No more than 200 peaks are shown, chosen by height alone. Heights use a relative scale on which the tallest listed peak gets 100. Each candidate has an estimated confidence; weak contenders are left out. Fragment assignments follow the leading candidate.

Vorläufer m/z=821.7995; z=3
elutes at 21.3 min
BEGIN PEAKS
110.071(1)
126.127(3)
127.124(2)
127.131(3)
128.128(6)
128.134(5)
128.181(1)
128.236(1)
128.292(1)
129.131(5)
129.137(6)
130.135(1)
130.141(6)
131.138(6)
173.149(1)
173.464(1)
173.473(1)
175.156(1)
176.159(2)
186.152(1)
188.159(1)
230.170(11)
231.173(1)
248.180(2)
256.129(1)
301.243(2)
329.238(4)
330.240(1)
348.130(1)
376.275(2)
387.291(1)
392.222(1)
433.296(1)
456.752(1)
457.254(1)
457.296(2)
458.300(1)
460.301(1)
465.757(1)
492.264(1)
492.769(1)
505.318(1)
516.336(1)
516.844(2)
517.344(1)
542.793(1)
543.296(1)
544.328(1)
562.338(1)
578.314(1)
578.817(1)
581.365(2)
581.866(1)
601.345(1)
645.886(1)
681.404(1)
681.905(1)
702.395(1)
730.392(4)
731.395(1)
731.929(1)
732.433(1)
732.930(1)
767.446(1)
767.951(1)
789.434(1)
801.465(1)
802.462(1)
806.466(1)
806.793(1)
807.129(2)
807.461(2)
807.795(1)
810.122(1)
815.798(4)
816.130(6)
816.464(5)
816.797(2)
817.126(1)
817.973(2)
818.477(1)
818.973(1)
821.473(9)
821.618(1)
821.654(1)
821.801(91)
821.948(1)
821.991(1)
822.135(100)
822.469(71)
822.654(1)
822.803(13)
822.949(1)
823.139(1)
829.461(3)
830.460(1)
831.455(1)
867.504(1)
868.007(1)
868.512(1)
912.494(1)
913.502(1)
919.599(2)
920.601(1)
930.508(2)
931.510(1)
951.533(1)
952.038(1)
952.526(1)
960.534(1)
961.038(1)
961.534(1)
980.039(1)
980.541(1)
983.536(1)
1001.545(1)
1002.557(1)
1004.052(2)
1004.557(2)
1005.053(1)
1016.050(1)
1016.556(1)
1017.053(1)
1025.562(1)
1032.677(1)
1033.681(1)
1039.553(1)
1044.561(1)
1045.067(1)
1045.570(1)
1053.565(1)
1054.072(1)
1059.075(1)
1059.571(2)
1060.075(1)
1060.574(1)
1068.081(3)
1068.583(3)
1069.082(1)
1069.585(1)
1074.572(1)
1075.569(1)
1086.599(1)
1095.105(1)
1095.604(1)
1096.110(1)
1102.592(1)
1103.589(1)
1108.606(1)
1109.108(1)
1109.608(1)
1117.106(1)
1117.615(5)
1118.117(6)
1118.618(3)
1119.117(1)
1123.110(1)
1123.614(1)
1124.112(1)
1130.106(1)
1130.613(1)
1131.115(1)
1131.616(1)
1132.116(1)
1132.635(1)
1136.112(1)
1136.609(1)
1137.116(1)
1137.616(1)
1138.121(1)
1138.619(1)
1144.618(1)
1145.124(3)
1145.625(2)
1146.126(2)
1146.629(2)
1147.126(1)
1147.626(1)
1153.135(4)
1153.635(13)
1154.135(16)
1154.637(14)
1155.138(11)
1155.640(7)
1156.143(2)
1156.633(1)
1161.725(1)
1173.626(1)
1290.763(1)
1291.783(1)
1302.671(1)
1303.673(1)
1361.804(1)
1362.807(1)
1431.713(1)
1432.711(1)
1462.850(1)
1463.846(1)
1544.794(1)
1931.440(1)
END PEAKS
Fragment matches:
376.275 y1+ +K[TMT6plex]
562.338 y2+ +E[Carbamidomethyl]
919.599 y3+ +K[TMT6plex]
460.301 y3++
1032.677 y4+ +I
516.844 y4++
1161.725 y5+ +E
581.365 y5++
1290.763 y6+ +E
645.886 y6++
1361.804 y7+ +A
681.404 y7++
1462.850 y8+ +T
731.929 y8++
767.446 y9++ +A
817.973 y10++ +T
867.504 y11++ +V
960.534 y13++ +GE
1004.052 y14++ +S
1068.081 y15++ +Q
329.238 b1+ +[TMT6plex]-V
457.296 b2+ +Q
544.328 b3+ +S
601.345 b4+ +G
730.392 b5+ +E
829.461 b6+ +V
930.508 b7+ +T
1001.545 b8+ +A
1102.592 b9+ +T
1173.626 b10+ +A
1302.671 b11+ +E
1431.713 b12+ +E
1544.794 b13+ +I
951.533 b14++ +K[TMT6plex]
1044.561 b15++ +E[Carbamidomethyl]
1059.075 y15-H2O++
1059.571 y15-NH3++
912.494 b7-H2O+
983.536 b8-H2O+
301.243 a1+
516.336 a3+
702.395 a5+
801.465 a6+
815.798 precursor-H2O+++
821.801 precursor+++
230.170 tag ion
126.127 reporter ion
127.124 reporter ion
127.131 reporter ion
128.128 reporter ion
128.134 reporter ion
129.131 reporter ion
129.137 reporter ion
130.135 reporter ion
130.141 reporter ion
131.138 reporter ion
231.173 tag ion isotope
330.240 b1+ isotope
458.300 b2+ isotope
517.344 y4++ isotope
581.866 y5++ isotope
681.905 y7++ isotope
731.395 b5+ isotope
732.433 y8++ isotope
732.930 y8++ 2nd isotope
767.951 y9++ isotope
802.462 a6+ isotope
816.130 precursor-H2O+++ isotope
816.464 precursor-H2O+++ 2nd isotope
816.797 precursor-H2O+++ 3rd isotope
818.477 y10++ isotope
818.973 y10++ 2nd isotope
822.135 precursor+++ isotope
822.469 precursor+++ 2nd isotope
822.803 precursor+++ 3rd isotope
830.460 b6+ isotope
868.007 y11++ isotope
868.512 y11++ 2nd isotope
913.502 b7-H2O+ isotope
920.601 y3+ isotope
931.510 b7+ isotope
952.038 b14++ isotope
961.038 y13++ isotope
961.534 y13++ 2nd isotope
1002.557 b8+ isotope
1004.557 y14++ isotope
1005.053 y14++ 2nd isotope
1033.681 y4+ isotope
1045.067 b15++ isotope
1045.570 b15++ 2nd isotope
1060.075 y15-NH3++ isotope
1060.574 y15-NH3++ 2nd isotope
1068.583 y15++ isotope
1069.082 y15++ 2nd isotope
1069.585 y15++ 3rd isotope
1103.589 b9+ isotope
1303.673 b11+ isotope
1362.807 y7+ isotope
1432.711 b12+ isotope
1463.846 y8+ isotope
Candidate peptides:
  [TMT6plex]-VQSGEVTATAEEIK[TMT6plex]E[Carbamidomethyl]K[TMT6plex], 90%
Mods: a TMT 6/10/11-plex tag on the N-terminus, a TMT 6/10/11-plex tag on K14, carbamidomethylation on E15 and a TMT 6/10/11-plex tag on K16; Elemental formula: C98[13C]12H186N23[15N]3O36; Precursor error: -2.8 ppm; Intensity explained: 73%; Cleavages seen: 15 of 15; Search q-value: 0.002; Organism: Chaetomium thermophilum

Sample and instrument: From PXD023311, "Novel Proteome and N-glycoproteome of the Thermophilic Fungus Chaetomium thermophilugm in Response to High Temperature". The sample was taken from Thermochaetoides thermophila. Sample conditions: strain: CGMCC 3.17990; material: mycelium; medium: CCM medium; time: 3 days growth; temperature: 30, 50 and 55 °C mixed in one TMT set; fraction: 9. The digest was prepared with trypsin. The measurements used Q Exactive Plus as the mass spectrometer and HCD for fragmentation.